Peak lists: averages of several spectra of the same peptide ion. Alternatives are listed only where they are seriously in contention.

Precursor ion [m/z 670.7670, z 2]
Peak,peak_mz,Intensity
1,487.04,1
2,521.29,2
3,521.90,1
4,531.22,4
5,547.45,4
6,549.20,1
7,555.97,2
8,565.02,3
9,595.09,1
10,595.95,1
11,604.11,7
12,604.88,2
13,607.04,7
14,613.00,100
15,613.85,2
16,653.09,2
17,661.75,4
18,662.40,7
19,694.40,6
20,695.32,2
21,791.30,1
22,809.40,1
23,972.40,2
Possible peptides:
* GGSS[Phospho]YDYNNRK	80%
* GGS[Phospho]SYDYNNRK	20%
The doubt is over which residue is modified.
Labelled peaks for the first candidate: {"y4": 531.22, "b6-H3PO4": 549.20, "y9-H3PO4²⁺": 565.02, "p-H2O²⁺": 661.75, "y5": 694.40, "y5 13C": 695.32}

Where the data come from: The sample is from Plasmodium falciparum. How were the ions fragmented? By CID. Low-resolution MS/MS; allow 0.5 m/z on fragment masses.